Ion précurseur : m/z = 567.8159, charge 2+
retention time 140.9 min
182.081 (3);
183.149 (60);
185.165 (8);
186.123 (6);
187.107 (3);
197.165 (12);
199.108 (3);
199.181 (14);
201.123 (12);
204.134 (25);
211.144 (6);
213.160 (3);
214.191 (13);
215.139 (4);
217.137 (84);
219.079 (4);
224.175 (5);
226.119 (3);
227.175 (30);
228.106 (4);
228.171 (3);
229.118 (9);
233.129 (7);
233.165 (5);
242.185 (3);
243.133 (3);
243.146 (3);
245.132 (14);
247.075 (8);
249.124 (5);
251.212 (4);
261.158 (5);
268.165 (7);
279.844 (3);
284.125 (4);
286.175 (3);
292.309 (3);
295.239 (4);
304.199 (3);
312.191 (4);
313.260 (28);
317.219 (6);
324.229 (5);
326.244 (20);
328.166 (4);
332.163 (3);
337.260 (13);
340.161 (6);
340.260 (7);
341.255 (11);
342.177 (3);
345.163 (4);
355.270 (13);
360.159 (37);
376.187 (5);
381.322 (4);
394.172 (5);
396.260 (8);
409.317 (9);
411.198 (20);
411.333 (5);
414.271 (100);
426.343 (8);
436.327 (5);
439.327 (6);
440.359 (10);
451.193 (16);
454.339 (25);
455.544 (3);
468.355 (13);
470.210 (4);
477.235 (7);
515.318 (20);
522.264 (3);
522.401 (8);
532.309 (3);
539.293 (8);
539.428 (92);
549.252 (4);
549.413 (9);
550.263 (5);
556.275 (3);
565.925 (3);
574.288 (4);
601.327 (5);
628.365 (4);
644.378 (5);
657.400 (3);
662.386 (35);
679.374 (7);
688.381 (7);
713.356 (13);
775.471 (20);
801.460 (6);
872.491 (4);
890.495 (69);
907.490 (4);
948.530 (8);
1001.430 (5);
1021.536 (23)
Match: IMDIFTPIGK
Probability: 0.99
Other contenders: nothing close
Modifications: none | Elemental formula: C53H87N11O14S | Precursor error: +1.6 ppm | Bond coverage: 8 of 9 | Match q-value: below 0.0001 | Taxon: Chlorobaculum tepidum | Measured neutral mass: 1133.617 Da
Matched peaks: 186.123 (y2-H2O) | 187.107 (y2-NH3) | 204.134 (y2) | 217.137 (a2) | 245.132 (b2) | 268.165 (internal-PIG) | 312.191 (internal-TPI) | 317.219 (y3) | 332.163 (a3) | 360.159 (b3) | 376.187 (internal-DIF) | 396.260 (y4-H2O) | 414.271 (y4) | 477.235 (internal-DIFT) | 515.318 (y5) | 644.378 (y6-H2O) | 662.386 (y6) | 775.471 (y7) | 872.491 (y8-H2O) | 890.495 (y8) | 1021.536 (y9)

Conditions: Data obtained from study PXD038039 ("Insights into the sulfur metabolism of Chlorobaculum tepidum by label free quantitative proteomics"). The sample under study is from Chlorobaculum tepidum TLS. Sample details: material: whole cell lysate; time: 40 hours post incubation. Protein digestion was performed with trypsin. Ion dissociation was performed by HCD.